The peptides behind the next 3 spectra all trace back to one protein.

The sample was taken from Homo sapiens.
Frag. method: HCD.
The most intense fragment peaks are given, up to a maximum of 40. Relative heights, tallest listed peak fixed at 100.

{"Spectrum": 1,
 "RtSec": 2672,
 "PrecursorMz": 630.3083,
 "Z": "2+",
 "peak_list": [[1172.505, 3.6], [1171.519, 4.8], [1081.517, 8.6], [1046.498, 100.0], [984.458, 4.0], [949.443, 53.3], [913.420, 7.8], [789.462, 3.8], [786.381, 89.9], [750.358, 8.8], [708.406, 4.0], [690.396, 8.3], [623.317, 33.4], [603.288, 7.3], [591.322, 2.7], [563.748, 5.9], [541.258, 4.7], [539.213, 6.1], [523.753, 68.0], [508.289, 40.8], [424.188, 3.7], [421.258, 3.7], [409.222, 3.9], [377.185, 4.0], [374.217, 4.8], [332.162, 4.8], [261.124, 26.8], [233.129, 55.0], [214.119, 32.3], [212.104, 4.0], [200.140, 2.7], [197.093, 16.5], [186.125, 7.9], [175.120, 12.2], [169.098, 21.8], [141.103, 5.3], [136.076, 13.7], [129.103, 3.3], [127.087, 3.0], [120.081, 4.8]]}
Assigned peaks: 175.120 = y(1) +R, 421.258 = y(3) +FV, 508.289 = y(4) +S, 623.317 = y(5) +D, 786.381 = y(6) +Y, 949.443 = y(7) +Y, 1046.498 = y(8) +P, 523.753 = y(8) 2+, 214.119 = b(2) +VN, 197.093 = b(2)-NH3, 186.125 = a(2), 212.104 = int. NP, 233.129 = int. PY-CO, 261.124 = int. PY, 424.188 = int. PYY, 539.213 = int. PYYD, 120.081 = immonium F, 136.076 = immonium Y
Peptide call: VNPYYDSFVR
How sure: confident, 99%

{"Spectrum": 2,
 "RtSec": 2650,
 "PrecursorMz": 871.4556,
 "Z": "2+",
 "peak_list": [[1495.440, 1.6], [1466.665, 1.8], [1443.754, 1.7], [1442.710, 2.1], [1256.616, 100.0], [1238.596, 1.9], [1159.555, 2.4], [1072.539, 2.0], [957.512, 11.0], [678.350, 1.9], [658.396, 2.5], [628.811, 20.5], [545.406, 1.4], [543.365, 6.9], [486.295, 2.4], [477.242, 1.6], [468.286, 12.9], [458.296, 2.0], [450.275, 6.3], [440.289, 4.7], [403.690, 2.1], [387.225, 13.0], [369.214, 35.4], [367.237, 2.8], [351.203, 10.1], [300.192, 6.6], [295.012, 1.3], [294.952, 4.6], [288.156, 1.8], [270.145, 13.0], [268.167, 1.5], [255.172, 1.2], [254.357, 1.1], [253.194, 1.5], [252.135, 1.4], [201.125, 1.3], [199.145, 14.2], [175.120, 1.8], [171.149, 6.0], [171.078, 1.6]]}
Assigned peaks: 175.120 = y(1) +R, 543.365 = y(5), 658.396 = y(6) +D, 957.512 = y(9) +SPD, 1072.539 = y(10) +D, 1159.555 = y(11) +S, 1256.616 = y(12) +P, 628.811 = y(12) 2+, 678.350 = y(13) 2+ +V, 1442.710 = y(14) +S, 199.145 = b(2) +VV, 300.192 = b(3) +T, 387.225 = b(4) +S, 486.295 = b(5) +V, 1238.596 = y(12)-H2O, 369.214 = b(4)-H2O, 468.286 = b(5)-H2O, 171.149 = a(2), 458.296 = a(5), 201.125 = int. VT, 270.145 = int. VTS-H2O, 288.156 = int. VTS
Peptide call: VVTSVPSDSPDDIAALR
How sure: confident, 99%

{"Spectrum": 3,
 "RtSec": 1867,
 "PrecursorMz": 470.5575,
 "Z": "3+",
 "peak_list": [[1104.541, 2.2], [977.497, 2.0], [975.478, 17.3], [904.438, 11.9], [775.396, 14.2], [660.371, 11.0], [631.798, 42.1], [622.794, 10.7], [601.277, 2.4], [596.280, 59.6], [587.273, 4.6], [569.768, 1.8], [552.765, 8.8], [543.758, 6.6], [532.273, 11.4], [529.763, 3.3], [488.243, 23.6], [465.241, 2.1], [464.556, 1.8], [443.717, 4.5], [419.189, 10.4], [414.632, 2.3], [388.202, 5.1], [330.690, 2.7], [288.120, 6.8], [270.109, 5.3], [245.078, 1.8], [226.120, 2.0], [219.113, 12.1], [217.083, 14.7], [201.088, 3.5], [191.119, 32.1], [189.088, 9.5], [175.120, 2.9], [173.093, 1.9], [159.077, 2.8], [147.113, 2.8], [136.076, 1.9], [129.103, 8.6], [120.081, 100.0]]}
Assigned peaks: 419.189 = y(3) +RED, 532.273 = y(4) +I, 660.371 = y(5) +K, 330.690 = y(5) 2+, 775.396 = y(6) +D, 388.202 = y(6) 2+, 904.438 = y(7) +E, 975.478 = y(8) +A, 488.243 = y(8) 2+, 552.765 = y(9) 2+ +E, 596.280 = y(10) 2+ +S, 631.798 = y(11) 2+ +A, 219.113 = b(2) +FA, 245.078 = y(2)-H2O, 443.717 = y(7)-H2O 2+, 543.758 = y(9)-H2O 2+, 587.273 = y(10)-H2O 2+, 622.794 = y(11)-H2O 2+, 191.119 = a(2), 464.556 = parent-H2O 3+, 159.077 = int. AS, 173.093 = int. EA-CO, 189.088 = int. SE-CO, 201.088 = int. EA, 217.083 = int. SE, 270.109 = int. ASE-H2O, 288.120 = int. ASE, 120.081 = immonium F
Peptide call: FASEAEDKIRED
How sure: confident, 99%

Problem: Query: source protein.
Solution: Leucine--tRNA ligase, cytoplasmic (LARS1, Q9P2J5).

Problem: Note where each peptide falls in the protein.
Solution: VNPYYDSFVR (210-219), VVTSVPSDSPDDIAALR (388-404), FASEAEDKIRED (1040-1051).

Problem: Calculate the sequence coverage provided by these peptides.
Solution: Covered: 39 of 1176 residues = 3%.